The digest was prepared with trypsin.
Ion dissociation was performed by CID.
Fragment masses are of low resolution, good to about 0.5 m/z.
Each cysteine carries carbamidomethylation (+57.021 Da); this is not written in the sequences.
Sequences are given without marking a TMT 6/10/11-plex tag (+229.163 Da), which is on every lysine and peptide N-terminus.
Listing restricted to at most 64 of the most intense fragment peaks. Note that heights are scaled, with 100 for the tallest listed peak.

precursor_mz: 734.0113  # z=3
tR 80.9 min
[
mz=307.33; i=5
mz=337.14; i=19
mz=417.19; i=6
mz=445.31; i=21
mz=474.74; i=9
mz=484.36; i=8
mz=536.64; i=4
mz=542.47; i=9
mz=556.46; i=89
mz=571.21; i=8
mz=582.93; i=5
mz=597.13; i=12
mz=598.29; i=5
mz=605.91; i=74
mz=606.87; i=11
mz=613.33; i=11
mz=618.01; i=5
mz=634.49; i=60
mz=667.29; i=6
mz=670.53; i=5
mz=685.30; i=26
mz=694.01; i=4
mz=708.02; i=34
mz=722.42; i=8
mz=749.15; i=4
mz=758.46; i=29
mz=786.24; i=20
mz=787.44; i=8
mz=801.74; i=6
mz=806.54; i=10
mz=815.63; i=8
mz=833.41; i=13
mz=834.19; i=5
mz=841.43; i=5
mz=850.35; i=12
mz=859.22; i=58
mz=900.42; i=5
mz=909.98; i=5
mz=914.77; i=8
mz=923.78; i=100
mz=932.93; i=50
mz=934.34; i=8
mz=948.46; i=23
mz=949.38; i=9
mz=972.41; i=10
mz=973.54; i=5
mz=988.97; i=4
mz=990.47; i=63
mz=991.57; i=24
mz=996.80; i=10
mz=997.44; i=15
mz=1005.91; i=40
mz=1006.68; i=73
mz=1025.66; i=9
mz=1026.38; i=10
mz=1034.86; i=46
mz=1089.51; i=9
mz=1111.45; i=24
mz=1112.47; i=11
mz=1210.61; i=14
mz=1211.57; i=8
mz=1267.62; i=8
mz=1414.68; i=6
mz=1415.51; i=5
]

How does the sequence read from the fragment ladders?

With a charge of 3+, the precursor at m/z 734.0113 amounts to 2199.012 Da as a neutral molecule.

Series: y; read from: C-terminus; start: water plus a proton (19.018):
y? 337.14: +318.12 = a gap of unknown composition
y? 484.36: +147.22 = F
y? 571.21: +86.85 = S
y? 685.30: +114.09 = N
y? 786.24: +100.94 = T
y? 990.47: +204.23 = tentatively F + G, or G + M(+15.99), order unknown
y? 1089.51: +99.04 = V
What is left from the last y ion to MH+: 1110.51 = a gap of unknown composition

b series, read from the N-terminus, starting from a proton (1.007):
b2 445.31: +444.30 = tentatively N + T, or Q + S, after taking off the terminal +229.16, order unknown
b4 613.33: +168.02 = tentatively A + P, order unknown
b5 670.53: +57.20 = G
b6 833.41: +162.88 = Y
b7 948.46: +115.05 = D
b8 1111.45: +162.99 = Y
b9 1210.61: +99.16 = V
b10 1267.62: +57.01 = G
b11 1414.68: +147.06 = F

Combined: (444.30 Da)(168.02 Da)GYDYVGFTNSF(318.12 Da). These steps give only the mass of each gap.

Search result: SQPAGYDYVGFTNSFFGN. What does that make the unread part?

(tmt)-SQ weighs 444.254, for the gap of 444.30.
PA weighs 168.090, for the gap of 168.02.
FGN weighs 318.133, for the gap of 318.12.
Calculated mass 2199.011 Da; observed 2199.012 Da.

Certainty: 99%
Fragment matches: [(337.14, "y3+"), (445.31, "b2+"), (474.74, "b7++"), (484.36, "y4+"), (556.46, "b8++"), (571.21, "y5+"), (605.91, "b9++"), (613.33, "b4+"), (634.49, "b10++"), (667.29, "y6-H2O+"), (670.53, "b5+"), (685.30, "y6+"), (708.02, "b11++"), (758.46, "b12++"), (786.24, "y7+"), (787.44, "y7+ isotope"), (806.54, "b13-H2O++"), (815.63, "b13++"), (833.41, "b6+"), (850.35, "b14-H2O++ or b14-NH3++"), (859.22, "b14++"), (932.93, "b15++"), (948.46, "b7+"), (949.38, "b7+ isotope"), (972.41, "y9-H2O+"), (973.54, "y9-H2O+ isotope"), (990.47, "y9+"), (991.57, "y9+ isotope"), (997.44, "b16-H2O++ or b16-NH3++"), (1005.91, "b16++"), (1025.66, "b17-H2O++"), (1034.86, "b17++"), (1089.51, "y10+"), (1111.45, "b8+"), (1112.47, "b8+ isotope"), (1210.61, "b9+"), (1211.57, "b9+ isotope"), (1267.62, "b10+"), (1414.68, "b11+"), (1415.51, "b11+ isotope")]